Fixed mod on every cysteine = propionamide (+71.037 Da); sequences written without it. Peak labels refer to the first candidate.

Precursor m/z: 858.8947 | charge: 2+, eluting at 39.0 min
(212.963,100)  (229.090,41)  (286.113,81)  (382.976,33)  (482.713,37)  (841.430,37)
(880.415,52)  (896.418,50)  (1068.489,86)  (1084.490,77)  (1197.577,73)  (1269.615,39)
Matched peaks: y7 = 896.418 | y9 = 1084.490 | y10 = 1197.577 | b2 = 229.090 | b3 = 286.113
Likeliest peptide: NNGYAISTP[Oxidation]TSEQYR
Estimated confidence: long shot, 30%
Not ruled out: none of these - likely, 70%
Observed mass: 1715.775 Da

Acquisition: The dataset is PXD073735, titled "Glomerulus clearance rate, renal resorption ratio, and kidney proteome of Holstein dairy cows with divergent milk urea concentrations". Taxonomy: Bos taurus. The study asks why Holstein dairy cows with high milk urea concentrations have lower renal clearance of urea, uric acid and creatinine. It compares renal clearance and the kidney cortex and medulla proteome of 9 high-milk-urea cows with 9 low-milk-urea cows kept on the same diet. Sample conditions: strain: German Holstein; material: kidney cortex and medulla; medium: total mixed ration, 15% crude protein. Protease: trypsin. The experiment used Q Exactive HF as its mass spectrometer.